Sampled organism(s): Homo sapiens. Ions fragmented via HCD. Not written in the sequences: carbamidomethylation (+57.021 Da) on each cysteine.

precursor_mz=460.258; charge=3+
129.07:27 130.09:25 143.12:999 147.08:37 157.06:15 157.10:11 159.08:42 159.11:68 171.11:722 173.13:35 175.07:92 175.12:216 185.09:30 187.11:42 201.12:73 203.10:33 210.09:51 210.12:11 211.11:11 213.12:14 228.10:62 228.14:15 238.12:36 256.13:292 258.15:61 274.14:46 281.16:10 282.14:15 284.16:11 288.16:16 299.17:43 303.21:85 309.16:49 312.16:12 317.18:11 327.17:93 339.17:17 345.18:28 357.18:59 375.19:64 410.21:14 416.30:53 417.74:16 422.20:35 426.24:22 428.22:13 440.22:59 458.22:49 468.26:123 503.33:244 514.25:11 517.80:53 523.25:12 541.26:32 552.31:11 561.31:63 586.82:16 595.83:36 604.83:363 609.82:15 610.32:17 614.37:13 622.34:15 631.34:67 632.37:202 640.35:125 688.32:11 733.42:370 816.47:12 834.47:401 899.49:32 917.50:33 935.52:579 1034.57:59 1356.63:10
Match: VASSVTTTESIKR (firm)
Theoretical neutral mass: 1377.7464 Da | Bond coverage: 12 of 12 | Species: Homo sapiens | Measured neutral mass: 1377.752 Da
Ions assigned:
ion	m/z
y1	175.12
y2	303.21
y3	416.30
y4	503.33
y5	632.37
y6	733.42
y7	834.47
y7++	417.74
y8	935.52
y8++	468.26
y9++	517.80
y10++	561.31
y11++	604.83
y12++	640.35
b2	171.11
b3	258.15
b4	345.18
y5-H2O	614.37
y8-H2O	917.50
y10-H2O++	552.31
y11-H2O++	595.83
y12-H2O++	631.34
b4-H2O	327.17
b5-H2O	426.24
a2	143.12
a4	317.18
internal SS-CO	147.08
internal SS-H2O	157.06
internal AS	159.08
internal SV-CO	159.11
internal VT-CO	173.13
internal SS	175.07
internal TT-H2O	185.09
internal SV	187.11
internal VT	201.12
internal TT	203.10
internal SSV-H2O	256.13
internal SSV	274.14
internal SVT	288.16
internal SSVT	375.19